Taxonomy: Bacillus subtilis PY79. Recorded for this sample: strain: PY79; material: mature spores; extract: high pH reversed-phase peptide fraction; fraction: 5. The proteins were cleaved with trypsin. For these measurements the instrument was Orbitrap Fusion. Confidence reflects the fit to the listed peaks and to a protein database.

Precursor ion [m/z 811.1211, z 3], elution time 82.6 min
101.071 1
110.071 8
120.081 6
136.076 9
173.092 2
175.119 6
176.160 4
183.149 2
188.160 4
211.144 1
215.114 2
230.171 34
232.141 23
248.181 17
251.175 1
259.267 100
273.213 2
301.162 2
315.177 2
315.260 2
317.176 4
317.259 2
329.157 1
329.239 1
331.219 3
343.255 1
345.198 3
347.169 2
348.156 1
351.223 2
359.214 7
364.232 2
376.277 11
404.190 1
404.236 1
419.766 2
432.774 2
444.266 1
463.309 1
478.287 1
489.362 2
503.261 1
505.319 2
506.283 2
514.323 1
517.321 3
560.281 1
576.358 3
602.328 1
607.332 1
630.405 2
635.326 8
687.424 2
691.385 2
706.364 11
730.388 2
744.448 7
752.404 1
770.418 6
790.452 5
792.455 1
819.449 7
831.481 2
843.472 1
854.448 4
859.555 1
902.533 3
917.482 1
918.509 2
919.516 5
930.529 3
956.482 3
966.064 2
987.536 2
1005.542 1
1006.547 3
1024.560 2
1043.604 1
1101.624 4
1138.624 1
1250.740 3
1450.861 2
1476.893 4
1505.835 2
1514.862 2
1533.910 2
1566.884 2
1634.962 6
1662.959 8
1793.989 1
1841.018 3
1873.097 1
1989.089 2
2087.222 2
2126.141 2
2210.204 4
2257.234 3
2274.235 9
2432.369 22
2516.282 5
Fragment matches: immonium F 120.081, y1 175.119, y2-NH3 215.114, whole tag 230.171, y2 232.141, y3-H2O 329.157, a1 331.219, y3 347.169, int. FEA 348.156, b1 359.214, y4 404.190, a2 478.287, y5 503.261, b2 506.283, y6 560.281, a3 607.332, b3 635.326, b4 706.364, y8 770.418, b5 819.449, b11²⁺ 831.481, b6 918.509, y10 956.482, b7-H2O 987.536, b7 1005.542
Ranking:
#1 [TMT6plex]-EFEAIVSLK[TMT6plex]GEPLGVGN[Deamidated]GR - secure
Modified residues: a TMT 6/10/11-plex tag on the N-terminus, a TMT 6/10/11-plex tag on K9 and deamidation on N17 | Precursor mass error: -4.5 ppm | Bond coverage: 15 of 18 | Protein's organism: Bacillus subtilis | Residues whose order the peaks leave open: L8-K9, G10-E11, P12-L13